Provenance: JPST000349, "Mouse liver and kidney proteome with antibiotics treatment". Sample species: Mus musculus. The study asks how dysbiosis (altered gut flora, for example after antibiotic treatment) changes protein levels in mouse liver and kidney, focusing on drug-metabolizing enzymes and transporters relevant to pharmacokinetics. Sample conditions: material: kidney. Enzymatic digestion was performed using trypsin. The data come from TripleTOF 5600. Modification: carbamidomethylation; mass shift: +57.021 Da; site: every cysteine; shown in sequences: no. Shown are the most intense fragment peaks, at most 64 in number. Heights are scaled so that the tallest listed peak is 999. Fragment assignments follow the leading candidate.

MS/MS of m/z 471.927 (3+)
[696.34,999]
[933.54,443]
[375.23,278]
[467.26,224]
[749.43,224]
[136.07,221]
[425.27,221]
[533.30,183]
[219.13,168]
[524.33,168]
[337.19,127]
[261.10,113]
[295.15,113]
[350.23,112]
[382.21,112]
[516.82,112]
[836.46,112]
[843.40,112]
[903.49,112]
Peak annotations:
y2-NH3 295.15
y3 425.27
y8 2+ 467.26
y4 524.33
y6 749.43
y7 836.46
y8 933.54
Match: FAYVPSPQVLHR [90%]
Molecular formula: C67H100N18O16
Intensity explained: 36%
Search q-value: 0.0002
Protein's organism: Mus musculus
Precursor neutral mass: 1412.759 Da
Order not shown by the fragments: F1-V4, P7-Q8, L10-R12